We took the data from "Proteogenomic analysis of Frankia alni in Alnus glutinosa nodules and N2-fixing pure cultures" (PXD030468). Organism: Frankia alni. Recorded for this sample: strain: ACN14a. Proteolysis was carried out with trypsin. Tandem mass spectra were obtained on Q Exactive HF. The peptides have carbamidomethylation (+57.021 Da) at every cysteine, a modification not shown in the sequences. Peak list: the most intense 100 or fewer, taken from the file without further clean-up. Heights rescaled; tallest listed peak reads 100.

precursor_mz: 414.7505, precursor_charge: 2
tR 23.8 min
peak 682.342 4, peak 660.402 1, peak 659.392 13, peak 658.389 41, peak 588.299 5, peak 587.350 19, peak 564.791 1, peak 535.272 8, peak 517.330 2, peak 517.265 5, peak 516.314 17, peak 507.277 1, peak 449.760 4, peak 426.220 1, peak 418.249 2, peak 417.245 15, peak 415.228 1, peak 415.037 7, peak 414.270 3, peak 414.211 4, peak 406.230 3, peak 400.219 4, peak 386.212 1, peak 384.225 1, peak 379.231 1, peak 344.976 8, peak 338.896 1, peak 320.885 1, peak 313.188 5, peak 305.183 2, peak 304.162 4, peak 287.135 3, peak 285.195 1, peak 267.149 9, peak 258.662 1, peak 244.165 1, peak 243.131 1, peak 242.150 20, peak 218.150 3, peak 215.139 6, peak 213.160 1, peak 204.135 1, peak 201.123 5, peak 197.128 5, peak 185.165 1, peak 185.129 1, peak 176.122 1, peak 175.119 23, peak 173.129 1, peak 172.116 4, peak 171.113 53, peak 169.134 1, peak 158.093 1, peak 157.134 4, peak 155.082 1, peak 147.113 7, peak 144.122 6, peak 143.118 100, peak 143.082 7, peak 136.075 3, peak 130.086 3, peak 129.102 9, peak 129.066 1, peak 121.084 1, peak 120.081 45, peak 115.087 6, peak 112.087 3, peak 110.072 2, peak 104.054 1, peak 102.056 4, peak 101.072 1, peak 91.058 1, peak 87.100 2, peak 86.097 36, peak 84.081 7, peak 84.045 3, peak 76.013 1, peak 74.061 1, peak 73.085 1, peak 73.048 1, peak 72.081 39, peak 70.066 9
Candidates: {"AVAAVIER": "99%"}
Modifications: none
Calculated monoisotopic mass: 827.4865 Da
Precursor mass error: -0.1 ppm
Explained intensity: 69%
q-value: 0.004
Protein's organism: Frankia alni
Neutral mass: 827.486 Da
Order not shown by the fragments: none
Annotation:
175.12 → y1
304.16 → y2
417.25 → y3
516.31 → y4
258.66 → y4(2+)
587.35 → y5
658.39 → y6
379.23 → y7(2+)
171.11 → b2
242.15 → b3
313.19 → b4
158.09 → y1-NH3
287.14 → y2-NH3
400.22 → y3-NH3
143.12 → a2
285.20 → a4
115.09 → int. AA-CO
143.08 → int. AA
185.17 → int. VI-CO
213.16 → int. VI
72.08 → Imm-V
84.05 → Imm-E-H2O
86.10 → Imm-L/I
102.06 → Imm-E
112.09 → Imm-R-NH3
73.09 → Imm-V isotope
87.10 → Imm-L/I isotope
144.12 → a2 isotope
172.12 → b2 isotope
176.12 → y1 isotope
418.25 → y3 isotope
659.39 → y6 isotope